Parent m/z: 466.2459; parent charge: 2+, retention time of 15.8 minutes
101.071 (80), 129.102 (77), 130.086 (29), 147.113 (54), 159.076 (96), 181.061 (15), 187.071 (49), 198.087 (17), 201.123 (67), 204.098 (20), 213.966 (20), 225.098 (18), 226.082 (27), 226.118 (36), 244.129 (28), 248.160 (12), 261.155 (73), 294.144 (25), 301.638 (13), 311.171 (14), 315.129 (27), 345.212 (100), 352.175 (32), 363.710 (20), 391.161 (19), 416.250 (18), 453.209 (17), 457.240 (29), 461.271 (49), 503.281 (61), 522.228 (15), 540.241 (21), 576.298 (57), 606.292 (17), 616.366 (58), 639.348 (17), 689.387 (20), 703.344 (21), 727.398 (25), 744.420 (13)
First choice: QNLDSINK (confidence 99%)
Mods: none | Chemical formula: C38H66N12O15 | Theoretical neutral mass: 930.4771 Da | Mass error: +0.2 ppm | Observed mass: 930.477 Da | Order taken from the database: Q1-N2, S5-I6
Explained peaks:
a1	101.071
y1-H2O	129.102
y1-NH3	130.086
y1	147.113
b2-H2O	225.098
b2-NH3	226.082
y2-NH3	244.129
y2	261.155
b4-H2O	453.209
prec-H2O^2	457.240
y4	461.271
b5-H2O	540.241
y5	576.298
y6	689.387

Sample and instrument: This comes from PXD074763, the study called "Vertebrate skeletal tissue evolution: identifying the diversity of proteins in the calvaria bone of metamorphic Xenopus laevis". Derived from Xenopus laevis. Conditions of this sample: material: calvaria bone (frontoparietal); time: stage NF60 (metamorphic tadpole). The proteins had been digested by trypsin. Measured on Q Exactive HF-X (HCD).